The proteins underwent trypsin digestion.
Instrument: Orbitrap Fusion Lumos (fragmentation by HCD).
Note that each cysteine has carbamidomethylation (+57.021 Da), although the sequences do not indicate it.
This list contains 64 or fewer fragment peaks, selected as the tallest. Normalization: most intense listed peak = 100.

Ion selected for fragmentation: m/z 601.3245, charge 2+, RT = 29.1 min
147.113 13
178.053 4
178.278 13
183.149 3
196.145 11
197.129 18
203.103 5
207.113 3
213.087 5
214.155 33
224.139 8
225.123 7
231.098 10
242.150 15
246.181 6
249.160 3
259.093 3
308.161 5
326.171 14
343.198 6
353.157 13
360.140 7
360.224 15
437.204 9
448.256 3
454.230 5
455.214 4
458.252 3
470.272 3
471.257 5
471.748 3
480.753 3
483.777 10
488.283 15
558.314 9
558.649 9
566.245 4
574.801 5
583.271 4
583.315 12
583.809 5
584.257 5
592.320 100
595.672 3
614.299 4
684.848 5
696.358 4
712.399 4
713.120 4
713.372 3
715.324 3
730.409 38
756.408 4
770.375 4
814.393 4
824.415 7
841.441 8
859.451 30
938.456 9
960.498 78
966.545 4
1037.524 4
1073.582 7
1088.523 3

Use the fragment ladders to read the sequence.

Precursor record: m/z 601.3245 | charge 2+ | neutral mass 1200.634 Da.

y-ion ladder, read starting at the C-terminus, from H2O plus a proton (19.018):
y1 147.113: +128.095 = K
y2 246.181: +99.068 = V
y3 360.224: +114.043 = N
y4 488.283: +128.059 = Q
y6 730.409: +242.126 = a gap consistent with E + L/I, or K + N
y7 859.451: +129.042 = E
y8 960.498: +101.047 = T
y9 1073.582: +113.084 = L/I
From the last y ion to the whole peptide (MH+): 128.06 = Q

b ions: N-terminus first, starting mass one proton (1.007):
b2 242.150: +241.143 = a gap consistent with L/I + Q
b3 343.198: +101.048 = T

Sequence with mass gaps: QLTE<242.126>QNVK. Any L could be I.

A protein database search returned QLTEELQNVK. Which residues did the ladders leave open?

The gap of 242.126 is EL, calculated 242.127.
The peptide's calculated mass is 1200.635 Da.

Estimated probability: 99%
Fragment ions: 592.320 is parent-18(2+) | 960.498 is y8 | 730.409 is y6 | 214.155 is a2 | 859.451 is y7 | 242.150 is b2 | 360.224 is y3 | 488.283 is y4 | 326.171 is b3-17 | 147.113 is y1 | 231.098 is int TE | 938.456 is b8-18 | 224.139 is b2-18 | 841.441 is y7-18 | 1073.582 is y9 | 824.415 is b7-18 | 360.140 is int TEE | 225.123 is b2-17 | 343.198 is b3 | 246.181 is y2 | 584.257 is b5-17 | 471.257 is y4-17 | 213.087 is int TE-18 | 203.103 is int TE-28 | 454.230 is b4-18 | 455.214 is b4-17 | 696.358 is b6-18 | 1037.524 is b9-18 | 712.399 is y6-18 | 583.271 is b5-18 | 480.753 is y8(2+) | 471.748 is y8-18(2+) | 259.093 is int EE | 470.272 is y4-18